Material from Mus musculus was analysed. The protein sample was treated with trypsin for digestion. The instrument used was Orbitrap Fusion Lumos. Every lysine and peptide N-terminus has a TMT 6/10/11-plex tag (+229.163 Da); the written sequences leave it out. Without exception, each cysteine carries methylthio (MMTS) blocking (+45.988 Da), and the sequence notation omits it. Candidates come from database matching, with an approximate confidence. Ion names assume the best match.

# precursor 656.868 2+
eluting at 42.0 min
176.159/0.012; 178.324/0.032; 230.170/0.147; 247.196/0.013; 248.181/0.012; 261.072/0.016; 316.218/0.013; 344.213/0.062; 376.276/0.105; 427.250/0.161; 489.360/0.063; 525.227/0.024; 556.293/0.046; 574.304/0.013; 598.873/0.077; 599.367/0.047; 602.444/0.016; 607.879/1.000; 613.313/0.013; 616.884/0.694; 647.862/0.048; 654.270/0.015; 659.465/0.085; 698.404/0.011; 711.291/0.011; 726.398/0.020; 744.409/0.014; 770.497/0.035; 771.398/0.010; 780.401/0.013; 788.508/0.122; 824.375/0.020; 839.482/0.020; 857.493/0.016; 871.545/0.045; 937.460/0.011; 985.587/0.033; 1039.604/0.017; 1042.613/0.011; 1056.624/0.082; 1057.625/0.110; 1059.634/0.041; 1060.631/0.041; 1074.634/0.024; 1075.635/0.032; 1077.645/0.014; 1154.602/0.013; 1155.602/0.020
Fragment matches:
376.276 y1
489.360 y2
602.444 y3
659.465 y4
788.508 y5
525.227 b2
654.270 b3
711.291 b4
824.375 b5
937.460 b6
770.497 y5-H2O
427.250 b2-H3PO4
556.293 b3-H3PO4
613.313 b4-H3PO4
726.398 b5-H3PO4
839.482 b6-H3PO4
607.879 precursor-H3PO4++
647.862 precursor-H2O++
230.170 intact tag
Proposed sequence: T(ph)NEGILK 0.75; alternatively NT(ph)EGILK 0.25